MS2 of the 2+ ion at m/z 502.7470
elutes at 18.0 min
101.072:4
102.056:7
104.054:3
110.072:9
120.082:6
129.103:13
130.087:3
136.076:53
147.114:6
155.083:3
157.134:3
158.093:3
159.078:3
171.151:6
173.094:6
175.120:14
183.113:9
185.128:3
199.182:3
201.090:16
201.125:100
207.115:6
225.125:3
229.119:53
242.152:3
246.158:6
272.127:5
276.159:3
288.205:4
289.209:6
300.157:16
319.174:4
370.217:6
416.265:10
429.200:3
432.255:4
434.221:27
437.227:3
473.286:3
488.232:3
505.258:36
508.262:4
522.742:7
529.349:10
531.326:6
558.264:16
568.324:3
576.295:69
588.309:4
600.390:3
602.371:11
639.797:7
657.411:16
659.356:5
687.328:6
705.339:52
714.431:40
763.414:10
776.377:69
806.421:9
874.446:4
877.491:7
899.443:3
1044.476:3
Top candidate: DLAEAAGMAR
Certainty: 0.99
Mods: none | Calculated mass: 1003.4757 Da | Intensity explained: 60% | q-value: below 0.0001 | Taxon: Acididesulfobacillus acetoxydans | Measured neutral mass: 1003.479 Da | Residues the ladder does not order: D1-L2, G7-M8
Ions assigned: 175.120 y1 | 246.158 y2 | 434.221 y4 | 505.258 y5 | 576.295 y6 | 705.339 y7 | 776.377 y8 | 229.119 b2 | 300.157 b3 | 429.200 b4 | 158.093 y1-NH3 | 488.232 y5-NH3 | 687.328 y7-H2O | 201.125 a2 | 157.134 internal-LA-CO | 173.094 internal-AE-CO | 185.128 internal-LA | 201.090 internal-AE | 272.127 internal-AEA | 102.056 immonium E | 104.054 immonium M

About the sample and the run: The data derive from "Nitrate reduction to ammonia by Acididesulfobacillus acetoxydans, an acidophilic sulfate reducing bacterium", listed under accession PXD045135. Biological source: Acididesulfobacillus acetoxydans. Protein cleavage by trypsin. Instrument and fragmentation method: Orbitrap Exploris 480, HCD.